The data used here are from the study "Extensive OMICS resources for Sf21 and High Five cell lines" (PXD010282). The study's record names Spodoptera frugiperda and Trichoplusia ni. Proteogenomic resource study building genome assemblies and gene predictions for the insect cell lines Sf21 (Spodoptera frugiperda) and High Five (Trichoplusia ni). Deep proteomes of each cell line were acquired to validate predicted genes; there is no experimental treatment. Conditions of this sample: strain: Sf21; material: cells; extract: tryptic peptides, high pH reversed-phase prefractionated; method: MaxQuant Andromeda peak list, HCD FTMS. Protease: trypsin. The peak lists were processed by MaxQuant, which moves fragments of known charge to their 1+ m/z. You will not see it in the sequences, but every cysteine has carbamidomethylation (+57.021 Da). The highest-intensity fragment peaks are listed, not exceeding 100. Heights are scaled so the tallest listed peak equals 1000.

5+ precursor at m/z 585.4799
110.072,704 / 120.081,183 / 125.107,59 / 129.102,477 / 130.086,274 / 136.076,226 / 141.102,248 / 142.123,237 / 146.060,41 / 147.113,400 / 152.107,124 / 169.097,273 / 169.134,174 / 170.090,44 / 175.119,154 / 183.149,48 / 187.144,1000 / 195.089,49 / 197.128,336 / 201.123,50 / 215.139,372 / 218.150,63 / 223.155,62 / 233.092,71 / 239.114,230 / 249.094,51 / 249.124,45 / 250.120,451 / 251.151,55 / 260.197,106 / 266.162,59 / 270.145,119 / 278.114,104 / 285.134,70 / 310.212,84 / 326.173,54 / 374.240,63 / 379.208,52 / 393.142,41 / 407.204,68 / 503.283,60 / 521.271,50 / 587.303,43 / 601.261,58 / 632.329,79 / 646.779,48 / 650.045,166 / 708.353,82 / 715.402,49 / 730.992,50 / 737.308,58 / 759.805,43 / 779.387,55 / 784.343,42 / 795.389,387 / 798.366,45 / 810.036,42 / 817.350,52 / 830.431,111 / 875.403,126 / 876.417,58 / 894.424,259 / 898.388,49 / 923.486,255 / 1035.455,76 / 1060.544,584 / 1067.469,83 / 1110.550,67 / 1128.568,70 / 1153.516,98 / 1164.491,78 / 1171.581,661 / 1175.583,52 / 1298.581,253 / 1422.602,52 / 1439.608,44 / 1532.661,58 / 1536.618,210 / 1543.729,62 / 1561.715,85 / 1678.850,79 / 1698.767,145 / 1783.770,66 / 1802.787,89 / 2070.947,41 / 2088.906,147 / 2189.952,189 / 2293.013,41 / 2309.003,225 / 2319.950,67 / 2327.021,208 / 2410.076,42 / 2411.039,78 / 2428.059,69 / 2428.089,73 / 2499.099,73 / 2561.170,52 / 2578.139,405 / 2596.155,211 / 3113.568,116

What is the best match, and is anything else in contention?
LTIPATHTSSSEHEQEDHKYEENIK
P(correct): 99%
Other contenders: none

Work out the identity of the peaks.
187.144 a2; 110.072 imm. H; 1060.544 y8; 129.102 y1-H2O; 2578.139 y22-H2O; 147.113 y1; 795.389 y6; 215.139 b2; 197.128 b2-H2O; 130.086 y1-NH3; 169.097 PA internal; 923.486 y7; 1298.581 y22++; 141.102 PA-CO internal; 239.114 TH internal; 136.076 imm. Y; 2309.003 y19-H2O; 2596.155 y22; 2327.021 y19; 2189.952 y18; 2088.906 y17; 1698.767 y13; 270.145 PAT internal; 260.197 y2; 1561.715 y12; 310.212 b3-H2O; 632.329 y5; 2411.039 y20-NH3; 2499.099 y21; 2428.059 y20; 407.204 PATH internal; 374.240 y3; 503.283 y4; 266.162 HK internal; 2410.076 y20-H2O

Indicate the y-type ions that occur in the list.
y1, y2, y3, y4, y5, y6, y7, y8, y12, y13, y17, y18, y19, y20, y21 and y22.

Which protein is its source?
SFRICE_000263 (SFRICE_000263, A0A2H1W784, Spodoptera frugiperda), residues 603 to 627.